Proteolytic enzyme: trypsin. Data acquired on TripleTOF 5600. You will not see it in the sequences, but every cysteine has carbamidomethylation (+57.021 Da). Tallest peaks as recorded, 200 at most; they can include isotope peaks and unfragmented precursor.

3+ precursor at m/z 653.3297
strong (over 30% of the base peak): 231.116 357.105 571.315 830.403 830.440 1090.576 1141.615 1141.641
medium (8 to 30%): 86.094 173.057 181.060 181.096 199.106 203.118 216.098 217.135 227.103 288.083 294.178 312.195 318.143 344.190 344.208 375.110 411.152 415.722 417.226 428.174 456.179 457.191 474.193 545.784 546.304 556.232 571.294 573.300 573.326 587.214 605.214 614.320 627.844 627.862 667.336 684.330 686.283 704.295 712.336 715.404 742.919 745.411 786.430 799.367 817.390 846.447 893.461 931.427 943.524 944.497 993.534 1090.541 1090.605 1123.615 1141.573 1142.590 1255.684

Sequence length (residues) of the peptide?
The peptide has 18 residues.

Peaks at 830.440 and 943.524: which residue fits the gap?
The peaks are 113.084 apart, matching leucine or isoleucine (L/I) with residue mass 113.084.

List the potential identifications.
DGDSVMVLPTIPEEEAKK
Posterior probability: 99%

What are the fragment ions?
830.440 y7; 415.722 y7²⁺; 943.524 y8; 1141.615 y10; 571.315 y10²⁺; 627.844 y11²⁺; 742.919 y13²⁺; 893.461 y16²⁺; 173.057 b2; 288.083 b3; 375.110 b4; 474.193 b5; 605.214 b6; 704.295 b7; 817.390 b8; 1123.615 y10-H2O; 357.105 b4-H2O; 456.179 b5-H2O; 587.214 b6-H2O; 686.283 b7-H2O; 799.367 b8-H2O; 227.103 internal PE; 231.116 internal VM; 312.195 internal LPT; 667.336 internal PTIPEE; 86.094 imm. L/I